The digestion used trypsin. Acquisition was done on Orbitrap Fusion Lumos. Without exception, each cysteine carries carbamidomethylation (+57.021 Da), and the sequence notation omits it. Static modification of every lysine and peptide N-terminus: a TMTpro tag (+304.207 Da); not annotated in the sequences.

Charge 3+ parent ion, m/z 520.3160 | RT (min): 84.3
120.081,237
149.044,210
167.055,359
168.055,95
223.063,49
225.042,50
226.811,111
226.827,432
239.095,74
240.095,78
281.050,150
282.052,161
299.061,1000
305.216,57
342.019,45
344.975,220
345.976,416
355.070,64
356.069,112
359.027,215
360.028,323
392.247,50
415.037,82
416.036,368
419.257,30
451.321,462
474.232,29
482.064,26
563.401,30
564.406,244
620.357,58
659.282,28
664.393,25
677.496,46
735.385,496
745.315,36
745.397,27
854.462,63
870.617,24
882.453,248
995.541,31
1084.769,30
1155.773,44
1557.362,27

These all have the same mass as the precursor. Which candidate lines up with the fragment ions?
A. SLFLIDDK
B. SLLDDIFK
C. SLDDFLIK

C - SLDDFLIK.

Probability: 0.99
Marked peaks:
* 120.081 = imm. F
* 305.216 = tag ion
* 392.247 = b(1)
* 451.321 = y(1)
* 564.406 = y(2)
* 620.357 = b(3)
* 677.496 = y(3)
* 735.385 = b(4)
* 854.462 = a(5)
* 882.453 = b(5)
* 995.541 = b(6)